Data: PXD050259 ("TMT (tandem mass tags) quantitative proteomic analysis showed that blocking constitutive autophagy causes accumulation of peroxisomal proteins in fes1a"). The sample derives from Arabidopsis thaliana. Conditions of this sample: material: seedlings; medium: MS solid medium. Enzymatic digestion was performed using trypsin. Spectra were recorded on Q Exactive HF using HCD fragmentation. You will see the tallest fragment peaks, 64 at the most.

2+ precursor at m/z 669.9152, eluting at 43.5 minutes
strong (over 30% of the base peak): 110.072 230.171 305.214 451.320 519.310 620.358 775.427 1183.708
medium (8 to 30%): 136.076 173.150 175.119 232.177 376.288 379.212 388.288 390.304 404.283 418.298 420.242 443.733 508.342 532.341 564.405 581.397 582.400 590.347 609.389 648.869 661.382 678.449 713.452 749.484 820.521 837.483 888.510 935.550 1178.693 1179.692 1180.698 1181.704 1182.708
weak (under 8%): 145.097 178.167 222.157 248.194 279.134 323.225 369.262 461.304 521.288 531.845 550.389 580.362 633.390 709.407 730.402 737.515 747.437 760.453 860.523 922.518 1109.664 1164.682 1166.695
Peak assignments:
whole tag: 305.214
a1: 376.288
b1: 404.283
y1: 451.320
b2: 519.310
y2: 564.405
b3: 590.347
a4: 633.390
b4: 661.382
y3: 678.449
a5: 747.437
y4: 749.484
b5: 775.427
y5: 820.521
b6: 888.510
y6: 935.550
Possible identities: {"[TMTpro]-VDAANIK[TMTpro]": "99%"}
Modified residues: a TMTpro tag on the N-terminus and a TMTpro tag on K7
Molecular formula: C47[13C]14H105N11[15N]4O17
Calculated monoisotopic mass: 1337.8164 Da
Precursor mass error: -0.4 ppm
Matched intensity: 39%
Cleavages seen: 6 of 6
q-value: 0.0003